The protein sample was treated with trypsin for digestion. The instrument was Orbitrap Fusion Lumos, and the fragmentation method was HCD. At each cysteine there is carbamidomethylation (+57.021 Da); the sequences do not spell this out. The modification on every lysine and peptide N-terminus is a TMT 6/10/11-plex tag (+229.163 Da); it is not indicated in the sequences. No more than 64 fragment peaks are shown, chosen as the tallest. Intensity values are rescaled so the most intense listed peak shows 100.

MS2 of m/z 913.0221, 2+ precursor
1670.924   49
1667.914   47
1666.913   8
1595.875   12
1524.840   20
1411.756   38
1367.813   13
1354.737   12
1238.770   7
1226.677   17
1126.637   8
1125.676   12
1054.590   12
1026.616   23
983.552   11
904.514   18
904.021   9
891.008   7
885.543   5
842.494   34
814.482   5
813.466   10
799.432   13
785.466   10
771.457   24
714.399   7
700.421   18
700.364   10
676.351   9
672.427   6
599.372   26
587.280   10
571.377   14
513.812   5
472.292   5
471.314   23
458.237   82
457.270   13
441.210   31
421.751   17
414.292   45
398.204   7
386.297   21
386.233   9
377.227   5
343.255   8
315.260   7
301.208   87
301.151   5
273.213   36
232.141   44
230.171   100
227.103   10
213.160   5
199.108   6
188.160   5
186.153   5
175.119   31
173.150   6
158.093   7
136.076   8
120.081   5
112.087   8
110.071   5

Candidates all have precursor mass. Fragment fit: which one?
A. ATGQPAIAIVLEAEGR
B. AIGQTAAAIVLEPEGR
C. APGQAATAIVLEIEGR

B. b and y ions matched to peaks: 4 for A, 23 for B and 5 for C.

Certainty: firm, 99%
Peak annotations: immonium R-NH3 112.087, y(1)-NH3+ 158.093, y(1)+ 175.119, internal EP-CO 199.108, internal IV 213.160, internal EP 227.103, cleaved tag 230.171, y(2)+ 232.141, a(1)+ 273.213, internal QTA 301.151, b(1)+ 301.208, a(2)+ 386.297, b(2)+ 414.292, y(4)-NH3+ 441.210, y(4)+ 458.237, b(3)+ 471.314, a(4)+ 571.377, y(5)+ 587.280, b(4)+ 599.372, a(5)+ 672.427, y(6)+ 700.364, b(5)+ 700.421, b(6)+ 771.457, y(7)+ 799.432, b(7)+ 842.494, p-H2O++ 904.021, p-NH3++ 904.514, y(9)+ 983.552, b(9)+ 1026.616, y(10)+ 1054.590, b(10)+ 1125.676, y(12)+ 1226.677, b(11)+ 1238.770, y(13)+ 1354.737, b(12)+ 1367.813, y(14)+ 1411.756, y(15)+ 1524.840